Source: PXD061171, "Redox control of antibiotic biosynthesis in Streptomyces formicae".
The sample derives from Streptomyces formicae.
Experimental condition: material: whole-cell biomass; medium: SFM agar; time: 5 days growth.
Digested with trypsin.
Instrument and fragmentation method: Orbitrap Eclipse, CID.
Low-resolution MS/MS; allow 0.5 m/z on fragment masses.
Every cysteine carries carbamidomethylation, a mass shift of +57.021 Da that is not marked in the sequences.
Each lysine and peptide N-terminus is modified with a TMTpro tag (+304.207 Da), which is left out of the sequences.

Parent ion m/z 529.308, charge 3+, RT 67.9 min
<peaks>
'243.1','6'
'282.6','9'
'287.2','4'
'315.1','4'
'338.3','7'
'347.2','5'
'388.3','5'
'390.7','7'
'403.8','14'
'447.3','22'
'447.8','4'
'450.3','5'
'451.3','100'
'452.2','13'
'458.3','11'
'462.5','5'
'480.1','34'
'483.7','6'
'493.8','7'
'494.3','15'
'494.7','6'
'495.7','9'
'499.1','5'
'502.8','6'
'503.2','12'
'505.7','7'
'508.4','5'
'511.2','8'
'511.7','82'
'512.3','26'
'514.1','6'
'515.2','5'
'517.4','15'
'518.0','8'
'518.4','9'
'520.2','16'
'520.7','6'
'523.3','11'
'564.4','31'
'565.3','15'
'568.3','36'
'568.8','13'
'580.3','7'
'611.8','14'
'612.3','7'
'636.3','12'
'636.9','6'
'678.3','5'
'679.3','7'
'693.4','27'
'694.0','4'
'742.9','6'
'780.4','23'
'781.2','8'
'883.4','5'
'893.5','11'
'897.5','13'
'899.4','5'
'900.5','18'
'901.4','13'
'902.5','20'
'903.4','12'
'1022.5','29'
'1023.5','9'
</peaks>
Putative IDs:
1) EMQIESLK (95%)
Modified residues: only the fixed ones
Molecular formula: C57[13C]14H122N12[15N]4O21S
Explained intensity: 48%
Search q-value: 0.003
Residues the ladder does not order: E1-Q3, E5-S6
Peak assignments: 451.3 (y1) | 564.4 (y2) | 780.4 (y4) | 390.7 (y4 2+) | 893.5 (y5) | 447.3 (y5 2+) | 693.4 (b3) | 403.8 (b4 2+) | 1022.5 (b6) | 568.3 (b7 2+) | 511.7 (b6 2+ or y6 2+) | 523.3 (p-H2O 3+) | 452.2 (y1 isotope) | 781.2 (y4 isotope) | 1023.5 (b6 isotope)